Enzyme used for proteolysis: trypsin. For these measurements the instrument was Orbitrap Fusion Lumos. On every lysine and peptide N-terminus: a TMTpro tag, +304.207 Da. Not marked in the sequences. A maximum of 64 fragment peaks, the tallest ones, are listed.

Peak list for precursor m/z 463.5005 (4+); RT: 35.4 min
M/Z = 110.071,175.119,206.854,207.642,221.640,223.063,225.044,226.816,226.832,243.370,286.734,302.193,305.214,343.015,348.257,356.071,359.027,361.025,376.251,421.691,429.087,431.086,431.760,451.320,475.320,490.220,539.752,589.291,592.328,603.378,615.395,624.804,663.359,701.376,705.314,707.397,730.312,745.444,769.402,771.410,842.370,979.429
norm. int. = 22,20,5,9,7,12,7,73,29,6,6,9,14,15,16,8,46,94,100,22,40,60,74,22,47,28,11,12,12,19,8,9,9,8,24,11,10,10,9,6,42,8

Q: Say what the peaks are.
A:
376.251  b1+
475.320  b2+
842.370  y7+
490.220  y8++
705.314  y6+
421.691  y7++
110.071  imm H
175.119  y1+
603.378  b3+
348.257  a1+
305.214  cleaved tag
589.291  y10++
539.752  y9++
624.804  y11++
979.429  y8+

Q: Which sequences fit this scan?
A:
1) AVQAVVHHNETADR (confidence 99%)

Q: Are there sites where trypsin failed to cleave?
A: Count: 0.

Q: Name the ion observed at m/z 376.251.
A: It is b1+ at m/z 376.251: the first residue (A), charge 1+.

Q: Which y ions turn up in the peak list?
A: y1, y6, y7, y8, y9, y10 and y11.

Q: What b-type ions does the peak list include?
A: b1, b2 and b3.